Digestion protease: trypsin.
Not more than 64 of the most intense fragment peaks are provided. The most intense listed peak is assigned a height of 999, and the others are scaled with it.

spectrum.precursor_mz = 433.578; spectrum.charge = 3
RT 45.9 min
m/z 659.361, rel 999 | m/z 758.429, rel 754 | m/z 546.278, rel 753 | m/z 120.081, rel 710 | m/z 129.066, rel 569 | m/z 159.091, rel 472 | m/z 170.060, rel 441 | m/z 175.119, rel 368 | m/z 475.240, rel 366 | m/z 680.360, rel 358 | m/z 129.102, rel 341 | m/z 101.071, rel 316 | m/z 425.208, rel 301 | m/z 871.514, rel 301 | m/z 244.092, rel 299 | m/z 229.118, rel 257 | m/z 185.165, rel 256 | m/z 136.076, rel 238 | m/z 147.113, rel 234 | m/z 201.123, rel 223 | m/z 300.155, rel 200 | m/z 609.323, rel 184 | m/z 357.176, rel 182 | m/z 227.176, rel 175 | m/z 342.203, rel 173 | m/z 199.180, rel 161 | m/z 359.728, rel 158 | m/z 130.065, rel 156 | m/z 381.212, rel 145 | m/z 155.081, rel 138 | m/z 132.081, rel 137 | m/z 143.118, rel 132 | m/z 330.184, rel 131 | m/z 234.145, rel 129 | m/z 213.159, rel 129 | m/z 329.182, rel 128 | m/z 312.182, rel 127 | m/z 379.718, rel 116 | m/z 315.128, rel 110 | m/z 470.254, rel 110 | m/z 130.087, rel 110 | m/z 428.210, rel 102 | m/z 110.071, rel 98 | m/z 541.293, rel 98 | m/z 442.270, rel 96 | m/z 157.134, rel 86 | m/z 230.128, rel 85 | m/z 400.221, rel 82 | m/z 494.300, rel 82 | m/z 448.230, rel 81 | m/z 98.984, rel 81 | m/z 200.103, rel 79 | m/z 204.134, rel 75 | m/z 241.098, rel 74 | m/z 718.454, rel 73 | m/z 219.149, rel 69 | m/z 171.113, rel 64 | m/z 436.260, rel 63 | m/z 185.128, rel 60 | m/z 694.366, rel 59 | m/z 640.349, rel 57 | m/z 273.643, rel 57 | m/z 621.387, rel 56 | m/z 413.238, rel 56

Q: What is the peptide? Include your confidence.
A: AGADLLVLAYHR [firm, 99%]

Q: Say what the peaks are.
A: y1 175.119 | y3 475.240 | y4 546.278 | y4^2+ 273.643 | y5 659.361 | y5^2+ 330.184 | y6 758.429 | y6^2+ 379.718 | y7 871.514 | y7^2+ 436.260 | b2 129.066 | b3 200.103 | b4 315.128 | b5 428.210 | b6 541.293 | a2 101.071 | a5 400.221 | int. LA-CO 157.134 | int. LA 185.128 | int. LV-CO 185.165 | int. LL-CO 199.180 | int. DL-CO 201.123 | int. LV 213.159 | int. LL 227.176 | int. DL 229.118 | int. GAD 244.092 | int. ADL 300.155 | int. DLL 342.203 | int. GADL 357.176 | int. ADLL 413.238 | immonium H 110.071 | immonium Y 136.076
Looks chimeric with: WADIFSK (2+, m/z 433.72): y1 147.113 | y2 234.145 | y3 381.212 | y4 494.300 | y5 609.323 | y6 680.360